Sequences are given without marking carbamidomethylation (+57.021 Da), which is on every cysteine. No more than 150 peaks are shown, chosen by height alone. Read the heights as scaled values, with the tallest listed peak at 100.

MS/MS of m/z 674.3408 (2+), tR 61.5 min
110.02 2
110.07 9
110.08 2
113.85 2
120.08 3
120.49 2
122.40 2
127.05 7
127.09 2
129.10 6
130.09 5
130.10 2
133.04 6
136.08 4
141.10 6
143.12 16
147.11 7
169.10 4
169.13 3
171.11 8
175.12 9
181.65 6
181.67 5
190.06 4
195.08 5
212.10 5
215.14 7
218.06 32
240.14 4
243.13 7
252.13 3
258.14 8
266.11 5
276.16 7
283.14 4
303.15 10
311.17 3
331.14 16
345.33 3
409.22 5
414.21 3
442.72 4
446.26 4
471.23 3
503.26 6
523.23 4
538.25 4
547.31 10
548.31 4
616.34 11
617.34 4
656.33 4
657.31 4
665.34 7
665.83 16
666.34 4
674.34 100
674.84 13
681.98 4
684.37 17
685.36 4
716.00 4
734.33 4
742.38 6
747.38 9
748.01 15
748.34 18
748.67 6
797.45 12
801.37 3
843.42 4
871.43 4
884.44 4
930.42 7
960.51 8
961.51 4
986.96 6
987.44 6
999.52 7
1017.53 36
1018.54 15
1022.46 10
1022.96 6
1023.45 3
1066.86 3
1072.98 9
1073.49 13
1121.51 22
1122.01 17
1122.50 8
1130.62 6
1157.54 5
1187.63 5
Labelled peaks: 147.11 is y_1 +K; 276.16 is y_2 +E; 446.26 is y_4 +GI; 547.31 is y_5 +T; 684.37 is y_6 +H; 797.45 is y_7 +L; 960.51 is y_8 +Y; 1017.53 is y_9 +G; 1130.62 is y_10 +I; 1187.63 is y_11 +G; 218.06 is b_2 +CG; 331.14 is b_3 +I; 801.37 is b_7; 129.10 is y_1-H2O; 130.09 is y_1-NH3; 258.14 is y_2-H2O; 999.52 is y_9-H2O; 133.04 is a_1; 190.06 is a_2; 303.15 is a_3; 665.34 is p-H2O 2+; 674.34 is p 2+; 215.14 is int IE-CO; 243.13 is int IE; 409.22 is int LHTG; 414.21 is int YLH; 471.23 is int GYLH; 110.07 is Imm-H; 136.08 is Imm-Y; 548.31 is y_5 13C; 674.84 is p 2+ 13C; 685.36 is y_6 13C; 961.51 is y_8 13C; 1018.54 is y_9 13C
Candidate peptides: {"CGIGYLHTGIEK": "99%"}
PTMs: only the fixed ones
Formula: C59H94N16O18S
Monoisotopic mass: 1346.6653 Da
Precursor mass error: +1.3 ppm
Share of listed intensity explained: 52%
Cleavages seen: 10 of 11
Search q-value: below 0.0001
Taxon: Mycobacterium tuberculosis
Order taken from the database: G9-I10
Apparently also in the isolation window: AVNPAPTANSTQRDEEEHMLAEAGR (4+), giving 171.11 is b_2; 175.12 is y_1; 503.26 is y_5; 616.34 is y_6; 747.38 is y_7; 884.44 is y_8

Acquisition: Taxonomy: Mycobacterium tuberculosis H37Rv. Cleaved with trypsin. MS/MS acquired on Orbitrap Eclipse.